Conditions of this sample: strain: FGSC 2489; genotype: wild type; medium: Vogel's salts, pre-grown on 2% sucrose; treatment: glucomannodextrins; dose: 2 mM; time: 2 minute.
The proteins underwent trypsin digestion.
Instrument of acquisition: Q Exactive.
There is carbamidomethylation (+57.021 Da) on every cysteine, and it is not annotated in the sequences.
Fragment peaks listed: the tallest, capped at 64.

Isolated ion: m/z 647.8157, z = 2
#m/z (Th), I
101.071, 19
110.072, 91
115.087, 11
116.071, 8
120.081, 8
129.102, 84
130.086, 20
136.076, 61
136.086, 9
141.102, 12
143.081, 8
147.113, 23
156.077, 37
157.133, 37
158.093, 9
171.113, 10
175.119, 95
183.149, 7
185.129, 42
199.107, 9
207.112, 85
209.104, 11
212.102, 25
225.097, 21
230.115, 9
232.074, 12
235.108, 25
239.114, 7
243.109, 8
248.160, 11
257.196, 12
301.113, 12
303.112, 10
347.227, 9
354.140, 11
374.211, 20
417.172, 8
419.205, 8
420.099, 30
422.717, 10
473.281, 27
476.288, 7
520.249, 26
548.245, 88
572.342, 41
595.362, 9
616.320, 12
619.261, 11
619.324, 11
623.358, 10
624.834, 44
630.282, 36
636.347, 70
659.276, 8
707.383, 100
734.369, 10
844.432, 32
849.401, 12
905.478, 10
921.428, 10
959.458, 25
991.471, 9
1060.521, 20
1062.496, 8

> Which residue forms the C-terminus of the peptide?
Arginine (R)

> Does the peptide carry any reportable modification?
No, none to report.

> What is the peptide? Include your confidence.
AYTDHAYVAQR (confident, 99%)

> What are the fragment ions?
175.12 [y1+]; 374.21 [y3+]; 473.28 [y4+]; 636.35 [y5+]; 707.38 [y6+]; 844.43 [y7+]; 422.72 [y7++]; 959.46 [y8+]; 1060.52 [y9+]; 235.11 [b2+]; 659.28 [b6+]; 921.43 [b8+]; 158.09 [y1-NH3+]; 619.32 [y5-NH3+]; 207.11 [a2+]; 171.11 [internal-VA]; 209.10 [internal-HA]; 354.14 [internal-TDH]; 101.07 [imm(Q)]; 110.07 [imm(H)]; 136.08 [imm(Y)]

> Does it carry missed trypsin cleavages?
Count: 0.

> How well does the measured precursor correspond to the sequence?
Error +5.1 ppm vs. calculated m/z 647.8124.